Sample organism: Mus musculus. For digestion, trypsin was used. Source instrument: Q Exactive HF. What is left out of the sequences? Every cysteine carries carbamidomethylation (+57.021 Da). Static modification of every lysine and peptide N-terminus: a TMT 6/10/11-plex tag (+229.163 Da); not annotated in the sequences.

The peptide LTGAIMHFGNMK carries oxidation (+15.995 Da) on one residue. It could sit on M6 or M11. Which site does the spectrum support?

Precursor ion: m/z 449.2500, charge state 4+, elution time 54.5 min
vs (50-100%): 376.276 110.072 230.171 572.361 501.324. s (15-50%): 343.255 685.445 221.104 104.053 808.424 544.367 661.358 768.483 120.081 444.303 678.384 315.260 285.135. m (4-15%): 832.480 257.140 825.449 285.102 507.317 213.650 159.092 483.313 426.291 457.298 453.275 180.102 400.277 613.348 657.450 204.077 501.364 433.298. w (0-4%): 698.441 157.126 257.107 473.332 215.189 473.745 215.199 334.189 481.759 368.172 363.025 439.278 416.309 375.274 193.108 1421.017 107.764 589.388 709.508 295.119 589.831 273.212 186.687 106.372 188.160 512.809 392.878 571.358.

y4 at 678.384, y5 at 825.449 and b6 at 832.480 can be matched with the modification on M6, but not with it on M11. Localized to M6: LTGAIM(+15.99)HFGNMK.

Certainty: probable, 90%
Ions assigned:
376.276: y1
110.072: immonium H
230.171: whole tag
572.361: b4
501.324: b3
343.255: b1
685.445: b5
104.053: immonium M
808.424: y5-NH3
544.367: a4
661.358: y4-NH3
768.483: b6-CH4SO
120.081: immonium F
444.303: b2
678.384: y4
315.260: a1
285.135: internal HF
832.480: b6
257.140: internal HF-CO
825.449: y5
285.102: internal M(+15.99)H
507.317: y2
483.313: b3-H2O
426.291: b2-H2O
657.450: a5
257.107: internal M(+15.99)H-CO
473.332: a3
481.759: y6 2+
416.309: a2